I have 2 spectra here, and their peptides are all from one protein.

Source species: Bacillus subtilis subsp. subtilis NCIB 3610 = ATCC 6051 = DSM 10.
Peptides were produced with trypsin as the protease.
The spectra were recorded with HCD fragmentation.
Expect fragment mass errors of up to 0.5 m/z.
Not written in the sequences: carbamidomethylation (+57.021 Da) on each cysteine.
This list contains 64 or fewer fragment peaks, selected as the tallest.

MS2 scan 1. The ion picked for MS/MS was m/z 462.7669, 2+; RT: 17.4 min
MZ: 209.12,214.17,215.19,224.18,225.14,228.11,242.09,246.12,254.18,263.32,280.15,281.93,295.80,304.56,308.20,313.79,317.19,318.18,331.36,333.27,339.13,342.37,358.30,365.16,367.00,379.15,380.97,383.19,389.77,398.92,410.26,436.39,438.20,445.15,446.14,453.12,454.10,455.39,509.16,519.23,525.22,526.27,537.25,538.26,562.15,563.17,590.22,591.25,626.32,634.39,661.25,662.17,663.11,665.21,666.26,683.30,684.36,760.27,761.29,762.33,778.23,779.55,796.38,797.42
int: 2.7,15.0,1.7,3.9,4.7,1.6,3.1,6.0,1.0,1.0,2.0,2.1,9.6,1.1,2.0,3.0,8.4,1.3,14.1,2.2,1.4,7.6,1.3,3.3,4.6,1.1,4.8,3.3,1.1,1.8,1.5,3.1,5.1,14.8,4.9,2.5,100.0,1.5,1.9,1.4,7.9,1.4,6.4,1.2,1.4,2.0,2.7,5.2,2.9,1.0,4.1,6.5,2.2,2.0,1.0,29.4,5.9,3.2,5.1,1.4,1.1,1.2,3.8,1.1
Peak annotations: 246.12: y2+ +VK, 317.19: y3+ +A, 525.22: y5+ +AH, 626.32: y6+ +T, 683.30: y7+ +G, 796.38: y8+ +L, 242.09: b2+ +QL, 665.21: y7-H2O+, 224.18: b2-H2O+, 225.14: b2-NH3+, 383.19: b4-NH3+, 453.12: b5-H2O+, 590.22: b6-H2O+, 591.25: b6-NH3+, 295.80: b6-H2O++, 661.25: b7-H2O+, 662.17: b7-NH3+, 760.27: b8-H2O+, 761.29: b8-NH3+, 214.17: a2+, 526.27: y5+ isotope, 663.11: b7-NH3+ isotope, 684.36: y7+ isotope, 762.33: b8-NH3+ isotope, 797.42: y8+ isotope
Suggested sequence: QLGTAHAVK
Reliability: firm
Runners-up: nothing close

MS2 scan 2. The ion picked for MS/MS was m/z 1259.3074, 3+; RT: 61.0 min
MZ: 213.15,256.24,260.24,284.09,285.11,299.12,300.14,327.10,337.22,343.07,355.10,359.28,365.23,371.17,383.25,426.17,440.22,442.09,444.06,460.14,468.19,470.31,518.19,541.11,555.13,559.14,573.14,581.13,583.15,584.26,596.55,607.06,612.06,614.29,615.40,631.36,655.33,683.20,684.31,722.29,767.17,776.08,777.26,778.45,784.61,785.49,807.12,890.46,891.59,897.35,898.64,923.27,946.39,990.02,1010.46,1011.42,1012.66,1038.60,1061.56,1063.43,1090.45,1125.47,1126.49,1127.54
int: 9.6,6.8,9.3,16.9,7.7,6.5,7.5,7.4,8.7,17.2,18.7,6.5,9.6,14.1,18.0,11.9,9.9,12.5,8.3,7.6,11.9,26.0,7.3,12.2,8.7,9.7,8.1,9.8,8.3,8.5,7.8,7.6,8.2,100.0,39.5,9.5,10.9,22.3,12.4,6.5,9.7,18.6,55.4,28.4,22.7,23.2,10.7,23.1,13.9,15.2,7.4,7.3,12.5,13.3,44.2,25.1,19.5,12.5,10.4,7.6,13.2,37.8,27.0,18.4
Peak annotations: 260.24: y2+ +IK, 359.28: y3+ +V, 460.14: y4+ +T, 614.29: y6+ +PG, 777.26: y7+ +Y, 890.46: y8+ +I, 1090.45: y10+ +TV, 584.26: b5+, 683.20: b6+ +V, 897.35: b8+ +TL, 1010.46: b9+ +I, 1125.47: b10+ +D, 1063.43: b19-H2O++, 615.40: y6+ isotope, 684.31: b6+ isotope, 778.45: y7+ isotope, 891.59: y8+ isotope, 1011.42: b9+ isotope, 1126.49: b10+ isotope
Suggested sequence: HM[+15.9949]QNGVTLIDPMNTYISPDAVIGSDTVIYPGTVIK
Reliability: firm
Runners-up: nothing close

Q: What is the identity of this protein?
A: Bifunctional protein GlmU (glmU, P14192).

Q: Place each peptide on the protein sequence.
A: QLGTAHAVK (76-84), HMQNGVTLIDPMNTYISPDAVIGSDTVIYPGTVIK (248-282).

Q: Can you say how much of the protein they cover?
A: 44 of 456 residues, which is 10%.